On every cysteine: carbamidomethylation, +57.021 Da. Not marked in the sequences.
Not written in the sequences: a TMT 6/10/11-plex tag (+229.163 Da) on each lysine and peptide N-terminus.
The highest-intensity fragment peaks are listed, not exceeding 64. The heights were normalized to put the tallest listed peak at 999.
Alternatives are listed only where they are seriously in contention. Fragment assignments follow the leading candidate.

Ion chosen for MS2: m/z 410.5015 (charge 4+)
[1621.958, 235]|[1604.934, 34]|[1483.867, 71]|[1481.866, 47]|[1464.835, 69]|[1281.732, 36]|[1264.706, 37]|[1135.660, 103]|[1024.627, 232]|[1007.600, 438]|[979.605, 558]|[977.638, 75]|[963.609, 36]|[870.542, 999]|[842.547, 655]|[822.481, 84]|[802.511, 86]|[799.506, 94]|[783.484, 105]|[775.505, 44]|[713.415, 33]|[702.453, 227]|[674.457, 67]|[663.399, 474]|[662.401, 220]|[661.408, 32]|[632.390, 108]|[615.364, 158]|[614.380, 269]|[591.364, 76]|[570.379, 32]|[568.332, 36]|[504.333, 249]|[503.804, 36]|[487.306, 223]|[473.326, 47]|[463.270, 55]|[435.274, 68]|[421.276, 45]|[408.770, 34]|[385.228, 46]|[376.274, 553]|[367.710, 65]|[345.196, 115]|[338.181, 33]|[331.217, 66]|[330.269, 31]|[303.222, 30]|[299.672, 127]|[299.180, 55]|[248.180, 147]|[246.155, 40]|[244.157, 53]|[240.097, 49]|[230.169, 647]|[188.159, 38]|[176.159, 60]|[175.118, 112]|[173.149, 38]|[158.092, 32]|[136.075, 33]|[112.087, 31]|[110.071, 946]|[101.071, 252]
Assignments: 376.274 [y1 +K] | 504.333 [y2 +Q] | 632.390 [y3 +Q] | 385.228 [y4++ +H] | 345.196 [b1 +D] | 702.453 [b2 +K] | 799.506 [b3 +P] | 870.542 [b4 +A] | 1007.600 [b5 +H] | 1135.660 [b6 +Q] | 568.332 [b6++] | 487.306 [y2-NH3] | 244.157 [y2-NH3++] | 614.380 [y3-H2O] | 615.364 [y3-NH3] | 674.457 [a2] | 842.547 [a4] | 979.605 [a5] | 101.071 [imm Q] | 110.071 [imm H] | 230.169 [whole tag]
Best match: DKPAHQQK [99%]
Modifications: only the fixed ones; Calculated mass: 1637.9822 Da; Precursor mass error: -3.2 ppm; Intensity explained: 67%; Backbone bonds with an ion: 7 of 7; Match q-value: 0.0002; Taxon: Nematostella vectensis; Measured neutral mass: 1637.977 Da; Residues whose order the peaks leave open: none

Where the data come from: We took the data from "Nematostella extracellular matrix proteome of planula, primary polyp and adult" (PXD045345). Source organism: Nematostella vectensis. Proteins were digested with trypsin. Tandem mass spectra were obtained on Q Exactive.